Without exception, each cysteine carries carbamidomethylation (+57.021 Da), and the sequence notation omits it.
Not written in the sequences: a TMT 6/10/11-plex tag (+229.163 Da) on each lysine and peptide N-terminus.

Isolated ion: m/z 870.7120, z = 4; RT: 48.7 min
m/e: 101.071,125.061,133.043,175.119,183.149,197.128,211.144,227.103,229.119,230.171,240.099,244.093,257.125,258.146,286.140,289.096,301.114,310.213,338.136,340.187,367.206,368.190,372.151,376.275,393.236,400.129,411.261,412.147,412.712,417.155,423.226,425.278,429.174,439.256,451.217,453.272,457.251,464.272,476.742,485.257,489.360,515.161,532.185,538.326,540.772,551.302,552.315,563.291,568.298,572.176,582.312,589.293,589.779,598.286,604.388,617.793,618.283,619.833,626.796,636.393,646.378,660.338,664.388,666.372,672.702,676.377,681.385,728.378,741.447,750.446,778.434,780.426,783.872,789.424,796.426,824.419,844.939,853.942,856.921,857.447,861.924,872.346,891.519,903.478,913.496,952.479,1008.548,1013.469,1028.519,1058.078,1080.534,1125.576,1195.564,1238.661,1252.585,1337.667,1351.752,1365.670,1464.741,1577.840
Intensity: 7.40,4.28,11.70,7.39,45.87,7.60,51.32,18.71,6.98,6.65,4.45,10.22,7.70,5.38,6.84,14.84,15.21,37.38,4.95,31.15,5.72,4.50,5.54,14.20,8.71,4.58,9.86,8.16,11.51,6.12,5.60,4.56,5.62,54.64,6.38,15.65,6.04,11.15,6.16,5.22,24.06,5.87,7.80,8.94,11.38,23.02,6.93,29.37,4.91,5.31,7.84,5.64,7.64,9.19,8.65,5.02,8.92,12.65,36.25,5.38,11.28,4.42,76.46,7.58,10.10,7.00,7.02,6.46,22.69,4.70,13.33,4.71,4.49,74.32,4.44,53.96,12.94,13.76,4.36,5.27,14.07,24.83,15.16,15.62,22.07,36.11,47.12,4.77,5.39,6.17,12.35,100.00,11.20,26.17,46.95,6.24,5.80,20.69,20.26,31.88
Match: YASICQQN[Deamidated]GIVPIVEPEILPDGDHDLK
Assignment confidence: 99%
Close rivals: nothing close
Explained intensity: 78%
Cleavages seen: 23 of 26
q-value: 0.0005
Measured neutral mass: 3478.819 Da
Order not shown by the fragments: P12-I13, P16-E17, G22-D23
Explained peaks: 101.071 = imm. Q, 133.043 = imm. C(cam), 183.149 = int(PI-CO), 197.128 = int(VP), 211.144 = int(PI), 227.103 = int(EP), 229.119 = int(VE), 230.171 = tag ion, 244.093 = int(QN[Deamidated]), 257.125 = int(QQ), 286.140 = int(N[Deamidated]GI), 289.096 = int(CQ), 301.114 = int(QN[Deamidated]G), 310.213 = int(IVP), 340.187 = int(PEI), 372.151 = int(QQN[Deamidated]), 376.275 = y(1), 393.236 = b(1), 417.155 = int(CQQ), 429.174 = int(QQN[Deamidated]G), 439.256 = int(PIVE), 453.272 = int(PEIL), 457.251 = y(6) 2+, 464.272 = b(2), 489.360 = y(2), 532.185 = int(CQQN[Deamidated]), 551.302 = b(3), 563.291 = y(8) 2+, 604.388 = y(3), 619.833 = y(9) 2+, 636.393 = a(4), 646.378 = b(4)-H2O, 664.388 = b(4), 672.702 = y(16) 3+, 676.377 = y(10) 2+, 741.447 = y(4), 789.424 = y(12) 2+, 796.426 = a(5), 824.419 = b(5), 844.939 = y(13)-H2O 2+, 853.942 = y(13) 2+, 903.478 = y(14) 2+, 913.496 = y(6), 952.479 = b(6), 1008.548 = y(16) 2+, 1028.519 = y(7), 1058.078 = y(17) 2+, 1080.534 = b(7), 1125.576 = y(8), 1195.564 = b(8), 1238.661 = y(9), 1252.585 = b(9), 1337.667 = a(10), 1351.752 = y(10), 1365.670 = b(10), 1464.741 = b(11), 1577.840 = y(12)

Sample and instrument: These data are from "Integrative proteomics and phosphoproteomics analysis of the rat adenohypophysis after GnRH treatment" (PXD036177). The sample was prepared from Rattus norvegicus. Sample details: material: adenohypophysis; multiplexed conditions: negative control and GnRH (gonadorelin) treated. The proteins were cleaved with trypsin. Fragment spectra were generated by HCD and measured on Q Exactive HF.